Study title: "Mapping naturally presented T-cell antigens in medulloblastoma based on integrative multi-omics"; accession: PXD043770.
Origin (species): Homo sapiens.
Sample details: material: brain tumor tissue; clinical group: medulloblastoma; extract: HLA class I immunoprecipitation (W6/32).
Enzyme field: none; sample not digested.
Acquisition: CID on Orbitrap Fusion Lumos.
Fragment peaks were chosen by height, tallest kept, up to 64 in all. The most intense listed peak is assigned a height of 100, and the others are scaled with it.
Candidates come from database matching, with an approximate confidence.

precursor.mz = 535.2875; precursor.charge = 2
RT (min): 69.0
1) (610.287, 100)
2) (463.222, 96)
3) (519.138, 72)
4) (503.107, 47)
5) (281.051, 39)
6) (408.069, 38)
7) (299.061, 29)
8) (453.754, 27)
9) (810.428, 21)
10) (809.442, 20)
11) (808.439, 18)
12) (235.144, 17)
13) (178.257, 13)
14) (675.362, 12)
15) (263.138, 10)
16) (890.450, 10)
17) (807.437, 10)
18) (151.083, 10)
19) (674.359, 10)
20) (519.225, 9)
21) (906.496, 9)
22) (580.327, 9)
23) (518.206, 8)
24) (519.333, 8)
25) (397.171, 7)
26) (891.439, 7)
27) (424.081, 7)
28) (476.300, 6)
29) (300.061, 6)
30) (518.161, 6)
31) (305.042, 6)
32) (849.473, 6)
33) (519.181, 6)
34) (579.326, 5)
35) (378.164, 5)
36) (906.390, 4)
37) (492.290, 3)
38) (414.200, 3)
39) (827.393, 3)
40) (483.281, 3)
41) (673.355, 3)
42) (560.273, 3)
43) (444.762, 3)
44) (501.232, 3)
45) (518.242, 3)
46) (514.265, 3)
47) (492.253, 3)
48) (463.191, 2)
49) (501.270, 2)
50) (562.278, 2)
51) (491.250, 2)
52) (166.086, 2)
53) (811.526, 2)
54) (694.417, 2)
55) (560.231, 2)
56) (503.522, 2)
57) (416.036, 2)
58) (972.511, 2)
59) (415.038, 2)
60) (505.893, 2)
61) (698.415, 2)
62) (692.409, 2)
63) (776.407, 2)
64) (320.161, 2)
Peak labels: 235.14 (a2+), 263.14 (b2+), 807.44 (y7+), 579.33 (y5+), 378.16 (b3+), 492.29 (y4+), 673.36 (b6-H2O+), 560.27 (b5-H2O+), 491.25 (b4+), 166.09 (y1+), 692.41 (y6+)
Call: VYDLSIRGF (prob. 90%)
Modified residues: none
Elemental formula: C50H76N12O14
Monoisotopic mass: 1068.5604 Da
Explained intensity: 8%
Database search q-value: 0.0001
From protein: Translin (TSN, Q15631)
Location: 209-217
Observed mass: 1068.560 Da
Residues the ladder does not order: V1-Y2, I6-G8